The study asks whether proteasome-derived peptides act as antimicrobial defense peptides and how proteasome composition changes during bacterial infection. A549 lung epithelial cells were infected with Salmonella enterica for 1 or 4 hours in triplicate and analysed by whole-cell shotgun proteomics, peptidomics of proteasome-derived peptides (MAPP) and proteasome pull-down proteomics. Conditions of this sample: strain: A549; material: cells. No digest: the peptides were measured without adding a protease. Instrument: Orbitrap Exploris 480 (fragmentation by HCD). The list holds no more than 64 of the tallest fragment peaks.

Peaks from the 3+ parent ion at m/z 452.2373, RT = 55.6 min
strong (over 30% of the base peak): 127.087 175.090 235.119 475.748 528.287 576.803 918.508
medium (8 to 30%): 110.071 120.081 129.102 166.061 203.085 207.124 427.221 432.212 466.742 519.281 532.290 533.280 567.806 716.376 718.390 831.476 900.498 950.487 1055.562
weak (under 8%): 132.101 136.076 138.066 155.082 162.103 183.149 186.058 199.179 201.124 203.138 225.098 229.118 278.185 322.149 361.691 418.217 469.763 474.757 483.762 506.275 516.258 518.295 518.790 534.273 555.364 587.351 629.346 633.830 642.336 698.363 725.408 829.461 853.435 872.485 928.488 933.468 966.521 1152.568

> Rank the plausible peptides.
AMPHSIMRIDIA
Probability: 99%

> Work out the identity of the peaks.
{"immonium H": 110.071, "a2": 175.090, "int. SI": 201.124, "b2": 203.085, "y2": 203.138, "int. PH-28": 207.124, "int. HS": 225.098, "int. ID": 229.118, "int. PH": 235.119, "int. PHS": 322.149, "int. MRID": 516.258, "y9^2": 528.287, "y10-18^2": 567.806, "y5": 587.351, "y11^2": 642.336, "y6": 718.390, "y7": 831.476, "y8-18": 900.498, "y8": 918.508, "y9": 1055.562, "b10": 1152.568}

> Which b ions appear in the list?
b2 and b10.